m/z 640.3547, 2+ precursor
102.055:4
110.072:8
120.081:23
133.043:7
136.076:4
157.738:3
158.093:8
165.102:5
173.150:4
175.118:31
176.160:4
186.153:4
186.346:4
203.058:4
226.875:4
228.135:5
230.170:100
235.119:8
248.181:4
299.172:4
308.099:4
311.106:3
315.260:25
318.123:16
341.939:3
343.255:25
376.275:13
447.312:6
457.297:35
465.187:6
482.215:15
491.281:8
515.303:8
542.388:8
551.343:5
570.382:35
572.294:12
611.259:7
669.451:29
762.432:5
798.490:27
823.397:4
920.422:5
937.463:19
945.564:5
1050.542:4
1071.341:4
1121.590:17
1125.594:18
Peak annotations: Imm-E at 102.055, Imm-F at 120.081, Imm-C(cam) at 133.043, y1-NH3 at 158.093, y1 at 175.118, int. NL at 228.135, cleaved tag at 230.170, a1 at 315.260, y2-NH3 at 318.123, b1 at 343.255, b2 at 457.297, y3-NH3 at 465.187, y3 at 482.215, a3 at 542.388, b3 at 570.382, y4 at 611.259, b4 at 669.451, b5 at 798.490, y7-NH3 at 920.422, y7 at 937.463, b6 at 945.564
Putative peptide: [TMT6plex]-INLVEFC[Carbamidomethyl]R
Reliability: firm
Modified residues: a TMT 6/10/11-plex tag on the N-terminus and carbamidomethylation on C7 | Chemical formula: C54[13C]4H95N14[15N]O15S | Calculated monoisotopic mass: 1278.6957 Da | Mass error: -0.7 ppm | Matched intensity: 71% | Bond coverage: 7 of 7 | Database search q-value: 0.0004 | Protein match: DNA-dependent protein kinase catalytic subunit (PRKDC, P78527) | Observed mass: 1278.695 Da | Specificity: one end was not made by the enzyme | Residues the ladder does not order: none

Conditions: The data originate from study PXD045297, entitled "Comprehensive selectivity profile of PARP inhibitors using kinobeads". Sample organism: Homo sapiens. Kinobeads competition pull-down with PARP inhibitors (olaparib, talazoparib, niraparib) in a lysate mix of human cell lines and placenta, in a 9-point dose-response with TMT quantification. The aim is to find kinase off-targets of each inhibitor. Conditions of this sample: material: lysate mix of HEK293, K-562, HepG2 cells and placenta; method: kinobeads pull-down, TMT labelled. Peptides were generated by digestion with trypsin.